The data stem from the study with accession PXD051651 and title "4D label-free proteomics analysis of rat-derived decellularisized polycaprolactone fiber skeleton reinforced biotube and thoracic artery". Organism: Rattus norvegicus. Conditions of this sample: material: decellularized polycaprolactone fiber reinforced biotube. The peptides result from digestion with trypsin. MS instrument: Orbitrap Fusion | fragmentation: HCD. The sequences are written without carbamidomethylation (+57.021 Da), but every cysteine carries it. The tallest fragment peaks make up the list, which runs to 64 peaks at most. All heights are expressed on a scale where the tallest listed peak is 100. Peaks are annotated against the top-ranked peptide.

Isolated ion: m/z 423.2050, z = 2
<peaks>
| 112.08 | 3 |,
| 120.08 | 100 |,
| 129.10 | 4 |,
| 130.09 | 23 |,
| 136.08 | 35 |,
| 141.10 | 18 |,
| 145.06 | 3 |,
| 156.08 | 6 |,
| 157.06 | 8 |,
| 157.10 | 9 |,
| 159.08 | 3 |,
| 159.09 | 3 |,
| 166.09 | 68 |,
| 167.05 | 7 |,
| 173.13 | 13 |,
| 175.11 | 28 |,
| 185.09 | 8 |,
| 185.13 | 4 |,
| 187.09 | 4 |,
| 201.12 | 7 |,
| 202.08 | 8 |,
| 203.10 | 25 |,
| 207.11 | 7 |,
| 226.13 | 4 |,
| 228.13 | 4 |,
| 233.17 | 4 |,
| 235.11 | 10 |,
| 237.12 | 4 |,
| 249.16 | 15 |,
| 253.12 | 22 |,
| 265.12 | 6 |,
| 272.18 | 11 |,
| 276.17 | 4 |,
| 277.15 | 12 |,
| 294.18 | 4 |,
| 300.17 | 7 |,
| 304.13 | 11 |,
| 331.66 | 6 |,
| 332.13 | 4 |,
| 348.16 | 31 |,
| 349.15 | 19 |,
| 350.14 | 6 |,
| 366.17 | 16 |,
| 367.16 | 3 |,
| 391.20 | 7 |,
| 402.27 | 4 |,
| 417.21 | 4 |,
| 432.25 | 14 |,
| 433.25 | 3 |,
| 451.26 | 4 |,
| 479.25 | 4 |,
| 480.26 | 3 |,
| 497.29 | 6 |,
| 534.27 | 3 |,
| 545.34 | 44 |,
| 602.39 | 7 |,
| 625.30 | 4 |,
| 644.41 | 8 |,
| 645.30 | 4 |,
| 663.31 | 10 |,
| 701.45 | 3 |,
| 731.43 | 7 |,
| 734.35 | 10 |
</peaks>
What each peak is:
ion	m/z
y1 +F	166.09
y2 +S	253.12
y3 +N	367.16
b2 +TT	203.10
b3 +Y	366.17
b4 +L	479.25
y2-H2O	235.11
y3-H2O	349.15
y3-NH3	350.14
y5-H2O	625.30
b2-H2O	185.09
b3-H2O	348.16
a2	175.11
a4	451.26
int. NS	202.08
int. LN	228.13
int. TY-CO	237.12
int. YL-CO	249.16
int. TY	265.12
int. YL	277.15
int. YLN	391.20
immonium F	120.08
immonium Y	136.08
Sequence: TTYLNSF
Estimated probability: 95%
Other possibilities: nothing close
Mods: none; Chemical formula: C39H56N8O13; Calculated mass: 844.3967 Da; Mass error: -1.5 ppm; Share of listed intensity explained: 59%; Cleavages seen: 5 of 6; Protein match: Collagen alpha-2(VI) chain (Col6a2, A6JKC0); Organism: Rattus norvegicus; Termini: one end was not made by the enzyme; Order not fixed by the main ion series: none